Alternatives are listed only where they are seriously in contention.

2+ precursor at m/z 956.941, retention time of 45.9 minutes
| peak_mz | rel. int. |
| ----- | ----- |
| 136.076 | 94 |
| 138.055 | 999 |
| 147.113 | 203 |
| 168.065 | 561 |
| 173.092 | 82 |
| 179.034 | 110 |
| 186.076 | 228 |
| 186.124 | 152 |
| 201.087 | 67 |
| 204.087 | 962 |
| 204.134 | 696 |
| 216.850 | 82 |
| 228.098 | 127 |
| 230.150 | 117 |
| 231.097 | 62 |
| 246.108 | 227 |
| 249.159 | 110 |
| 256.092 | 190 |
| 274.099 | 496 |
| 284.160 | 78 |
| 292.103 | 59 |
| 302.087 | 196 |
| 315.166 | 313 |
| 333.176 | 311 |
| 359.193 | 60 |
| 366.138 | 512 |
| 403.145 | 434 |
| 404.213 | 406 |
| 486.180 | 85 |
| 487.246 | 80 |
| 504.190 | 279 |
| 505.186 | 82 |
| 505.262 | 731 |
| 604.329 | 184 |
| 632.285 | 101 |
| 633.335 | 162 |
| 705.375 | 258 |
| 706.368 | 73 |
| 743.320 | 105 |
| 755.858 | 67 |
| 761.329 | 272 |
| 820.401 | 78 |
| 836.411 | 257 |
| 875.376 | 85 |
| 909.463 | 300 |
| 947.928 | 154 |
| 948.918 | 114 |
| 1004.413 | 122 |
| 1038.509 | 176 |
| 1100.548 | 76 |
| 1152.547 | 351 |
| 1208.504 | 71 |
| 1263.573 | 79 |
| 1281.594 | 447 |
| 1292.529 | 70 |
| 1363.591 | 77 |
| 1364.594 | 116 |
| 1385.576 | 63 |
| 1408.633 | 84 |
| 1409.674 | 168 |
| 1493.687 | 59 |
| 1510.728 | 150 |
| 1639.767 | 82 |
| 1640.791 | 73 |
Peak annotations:
147.113 → y1
204.134 → y2
333.176 → y3
404.213 → y4
505.262 → y5
604.329 → y6
705.375 → y7
909.463 → y9
1038.509 → y10
1152.547 → y11
1281.594 → y12
1409.674 → y13
1510.728 → y14
1639.767 → y15
820.401 → y15²⁺
274.099 → b2
403.145 → b3
504.190 → b4
632.285 → b5
761.329 → b6
875.376 → b7
1004.413 → b8
1208.504 → b10
1408.633 → b12
186.124 → y2-H2O
315.166 → y3-H2O
487.246 → y5-H2O
1263.573 → y12-H2O
256.092 → b2-H2O
486.180 → b4-H2O
743.320 → b6-H2O
1292.529 → b11-NH3
246.108 → a2
947.928 → prec-H2O²⁺
173.092 → TA internal
201.087 → AE internal
230.150 → TK internal
231.097 → ET internal
359.193 → ETK internal
Best candidate: (+57.02)-SEETKENEGFTVTAEGK
Estimated probability: 0.45
Runners-up: SE(+57.02)ETKENEGFTVTAEGK - 0.30
Measured neutral mass: 1911.867 Da

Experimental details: Sample from Homo sapiens. Sample details: material: wound fluid; clinical group: fingertip amputation wound; treatment: silicone finger cap. Proteolytic enzyme: trypsin. Instrument used: Q Exactive HF.